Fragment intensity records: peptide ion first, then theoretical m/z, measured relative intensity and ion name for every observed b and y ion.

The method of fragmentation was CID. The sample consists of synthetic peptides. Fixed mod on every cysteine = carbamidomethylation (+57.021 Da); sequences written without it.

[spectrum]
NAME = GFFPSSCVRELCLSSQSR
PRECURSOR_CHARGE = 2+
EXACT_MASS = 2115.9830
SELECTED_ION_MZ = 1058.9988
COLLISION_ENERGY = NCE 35
ProductMz INTENSITY label
352.166 0.05 b3
390.210 0.09 y3
449.218 0.02 b4
477.242 0.11 y4
536.250 0.03 b5
540.261 0.02 y9²⁺
564.274 0.35 y5
584.266 0.04 b10²⁺
618.312 0.08 y10²⁺
623.282 0.05 b6
667.846 0.20 y11²⁺
677.358 0.25 y6
720.824 0.03 b12²⁺
747.861 0.10 y12²⁺
777.366 0.03 b13²⁺
783.313 0.08 b7
791.377 0.19 y13²⁺
834.893 0.11 y14²⁺
837.388 0.58 y7
864.398 0.16 b15²⁺
882.381 0.16 b8
883.420 0.71 y15²⁺
928.427 0.14 b16²⁺
950.472 1.00 y8
956.954 0.21 y16²⁺
971.943 0.06 b17²⁺
1030.488 0.66 y17²⁺
1038.483 0.44 b9
1079.515 0.56 y9
1167.525 0.35 b10
1235.616 0.05 y10
1280.609 0.29 b11
1440.640 0.11 b12
1494.715 0.02 y12
1553.724 0.25 b13
1581.747 0.01 y13
1640.756 0.19 b14
1727.788 0.07 b15
1765.832 0.01 y15
1855.847 0.09 b16
1912.900 0.01 y16
1942.879 0.17 b17

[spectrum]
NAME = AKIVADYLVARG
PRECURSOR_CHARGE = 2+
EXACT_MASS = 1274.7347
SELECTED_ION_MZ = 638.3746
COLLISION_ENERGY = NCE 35
ProductMz INTENSITY label
200.139 0.05 b2
232.140 0.01 y2
303.178 0.05 y3
313.223 0.07 b3
381.213 0.02 b7²⁺
397.214 0.03 y7²⁺
402.246 0.07 y4
412.292 0.10 b4
437.755 0.01 b8²⁺
482.267 0.03 y9²⁺
483.329 0.08 b5
487.289 0.04 b9²⁺
515.330 0.07 y5
538.809 0.15 y10²⁺
598.356 0.15 b6
600.859 1.00 b11²⁺
678.393 0.13 y6
761.419 0.04 b7
793.420 0.12 y7
864.457 0.34 y8
874.503 0.06 b8
963.526 0.26 y9
973.572 0.06 b9
1044.609 0.03 b10
1076.610 0.28 y10

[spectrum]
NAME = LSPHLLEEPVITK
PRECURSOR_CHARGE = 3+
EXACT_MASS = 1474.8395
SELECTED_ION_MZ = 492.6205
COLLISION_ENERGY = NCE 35
ProductMz INTENSITY label
147.113 0.01 y1
181.126 0.01 y3²⁺
201.123 0.09 b2
218.121 0.01 b4²⁺
248.160 0.03 y2
274.663 0.01 b5²⁺
279.186 0.08 y5²⁺
298.176 0.01 b3
331.205 0.02 b6²⁺
343.708 0.01 y6²⁺
361.245 0.03 y3
395.727 0.02 b7²⁺
408.229 0.01 y7²⁺
435.235 0.01 b4
460.248 0.14 b8²⁺
460.313 0.14 y4
508.774 0.01 b9²⁺
521.313 0.01 y9²⁺
548.319 0.01 b5
557.366 0.16 y5
558.308 0.07 b10²⁺
589.843 0.02 y10²⁺
614.850 0.01 b11²⁺
638.369 1.00 y11²⁺
661.403 0.02 b6
665.374 0.01 b12²⁺
681.885 0.11 y12²⁺
686.408 0.11 y6
790.446 0.02 b7
815.451 0.04 y7
919.488 0.03 b8
928.535 0.01 y8
1016.541 0.01 b9
1041.619 0.01 y9
1115.609 0.01 b10
1178.678 0.01 y10